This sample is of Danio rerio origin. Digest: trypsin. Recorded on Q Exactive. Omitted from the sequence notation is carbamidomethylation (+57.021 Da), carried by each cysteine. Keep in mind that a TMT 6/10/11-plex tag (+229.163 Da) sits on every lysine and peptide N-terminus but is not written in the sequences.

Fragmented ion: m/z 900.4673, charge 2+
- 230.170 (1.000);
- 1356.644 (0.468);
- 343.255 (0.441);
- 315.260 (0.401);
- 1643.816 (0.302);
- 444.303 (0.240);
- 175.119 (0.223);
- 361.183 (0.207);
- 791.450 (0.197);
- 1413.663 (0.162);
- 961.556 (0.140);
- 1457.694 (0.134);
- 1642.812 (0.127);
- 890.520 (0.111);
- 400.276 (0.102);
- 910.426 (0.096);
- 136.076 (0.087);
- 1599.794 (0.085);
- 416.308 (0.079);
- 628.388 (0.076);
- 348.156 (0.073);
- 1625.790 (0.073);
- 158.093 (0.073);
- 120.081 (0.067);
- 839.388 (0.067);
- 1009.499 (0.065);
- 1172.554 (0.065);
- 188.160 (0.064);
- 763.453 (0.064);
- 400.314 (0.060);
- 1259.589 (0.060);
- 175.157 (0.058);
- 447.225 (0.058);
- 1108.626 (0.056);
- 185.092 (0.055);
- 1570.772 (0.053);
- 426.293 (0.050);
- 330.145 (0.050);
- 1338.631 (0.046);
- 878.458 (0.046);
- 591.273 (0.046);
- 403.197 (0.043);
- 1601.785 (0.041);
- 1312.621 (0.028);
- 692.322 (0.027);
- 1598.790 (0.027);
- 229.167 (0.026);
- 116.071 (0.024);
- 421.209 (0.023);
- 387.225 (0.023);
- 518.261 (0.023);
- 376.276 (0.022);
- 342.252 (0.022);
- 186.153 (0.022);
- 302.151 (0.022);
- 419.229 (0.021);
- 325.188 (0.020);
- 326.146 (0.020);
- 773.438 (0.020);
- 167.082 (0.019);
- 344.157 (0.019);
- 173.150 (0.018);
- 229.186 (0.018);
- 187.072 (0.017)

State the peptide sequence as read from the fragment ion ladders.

In neutral form, the 2+ precursor at m/z 900.4673 has a mass of 1798.920 Da.

Start at 19.018 (water plus a proton) and follow the y series from the C-terminus:
y1 175.119: +156.101 = R
y? 361.183: +186.064 = possibly W, or A + D, or E + G (order not shown)
y? 591.273: +230.090 = possibly E + T, or M + V (order not shown)
y? 692.322: +101.049 = T
y? 839.388: +147.066 = F
y? 910.426: +71.038 = A
y? 1009.499: +99.073 = V
y? 1172.554: +163.055 = Y
y? 1259.589: +87.035 = S
y? 1356.644: +97.055 = P
y? 1457.694: +101.050 = T
Last y -> MH+ (whole peptide): 342.23 = L/I with the terminal +229.16

Reading from the N-terminal end, the b series starts at a proton (1.007):
b1 343.255: +342.248 = L/I with the terminal +229.16
b2 444.303: +101.048 = T
b4 628.388: +184.085 = possibly P + S (order not shown)
b5 791.450: +163.062 = Y
b6 890.520: +99.070 = V
b7 961.556: +71.036 = A
b8 1108.626: +147.070 = F

That gives LTPSYVAFT[230.090][186.064]R; these steps do not settle the rest. L is written for L/I.

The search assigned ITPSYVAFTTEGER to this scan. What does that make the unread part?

230.090 = TE (calculated 230.090)
186.064 = GE (calculated 186.064)
Whole peptide: calculated 1798.930 Da, measured 1798.920.

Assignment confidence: 0.99
Peak identities:
- y1 +R, 175.12
- y3 +GE, 361.18
- y5 +TE, 591.27
- y6 +T, 692.32
- y7 +F, 839.39
- y8 +A, 910.43
- y9 +V, 1009.50
- y10 +Y, 1172.55
- y11 +S, 1259.59
- y12 +P, 1356.64
- y13 +T, 1457.69
- b1 +I, 343.26
- b2 +T, 444.30
- b4 +PS, 628.39
- b5 +Y, 791.45
- b6 +V, 890.52
- b7 +A, 961.56
- b8 +F, 1108.63
- y1-NH3, 158.09
- y3-NH3, 344.16
- y12-H2O, 1338.63
- b2-H2O, 426.29
- b5-H2O, 773.44
- a1, 315.26
- a2, 416.31
- a5, 763.45
- internal PS-H2O, 167.08
- internal PS, 185.09
- internal EG, 187.07
- internal PSY-H2O, 330.15
- internal PSY, 348.16
- internal VAFT, 419.23
- internal SYVA, 421.21
- internal PSYV, 447.23
- internal PSYVA, 518.26
- Imm-F, 120.08
- Imm-Y, 136.08
- cleaved tag, 230.17